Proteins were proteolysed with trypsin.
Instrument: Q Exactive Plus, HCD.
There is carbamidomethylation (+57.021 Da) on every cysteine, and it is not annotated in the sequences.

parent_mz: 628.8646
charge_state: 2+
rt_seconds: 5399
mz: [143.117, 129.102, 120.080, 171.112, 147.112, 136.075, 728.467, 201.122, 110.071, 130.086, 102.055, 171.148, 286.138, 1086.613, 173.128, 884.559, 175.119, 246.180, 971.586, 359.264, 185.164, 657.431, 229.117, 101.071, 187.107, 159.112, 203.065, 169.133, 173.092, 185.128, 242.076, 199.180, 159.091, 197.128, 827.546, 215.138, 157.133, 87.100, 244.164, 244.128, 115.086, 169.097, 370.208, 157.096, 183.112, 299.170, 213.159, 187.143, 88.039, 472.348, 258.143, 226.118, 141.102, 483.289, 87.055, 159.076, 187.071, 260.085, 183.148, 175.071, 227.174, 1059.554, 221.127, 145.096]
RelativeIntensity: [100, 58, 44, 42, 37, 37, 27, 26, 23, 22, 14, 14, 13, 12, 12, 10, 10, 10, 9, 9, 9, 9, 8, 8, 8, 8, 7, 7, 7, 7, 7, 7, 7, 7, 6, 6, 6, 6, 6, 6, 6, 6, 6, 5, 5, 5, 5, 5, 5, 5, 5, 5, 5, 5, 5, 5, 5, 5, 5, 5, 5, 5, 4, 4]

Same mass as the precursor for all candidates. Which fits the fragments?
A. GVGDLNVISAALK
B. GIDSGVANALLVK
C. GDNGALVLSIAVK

(B)
The b and y ions that match come to 2 for A, 11 for B and 2 for C.

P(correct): 99%
Peak assignments:
143.117: a2
129.102: y1-H2O
171.112: b2
147.112: y1
728.467: y7
201.122: ID-CO internal
130.086: y1-NH3
286.138: b3
1086.613: y11
884.559: y9
246.180: y2
971.586: y10
359.264: y3
185.164: LV-CO internal
657.431: y6
229.117: ID internal
203.065: DS internal
185.128: AL internal
242.076: DSG-H2O internal
199.180: LL-CO internal
157.133: AL-CO internal
244.128: SGV internal
370.208: ANAL internal
157.096: GV internal
299.170: NAL internal
213.159: LV internal
88.039: immonium D
472.348: y4
258.143: a3
226.118: SGV-H2O internal
87.055: immonium N
260.085: DSG internal
175.071: DS-CO internal
227.174: LL internal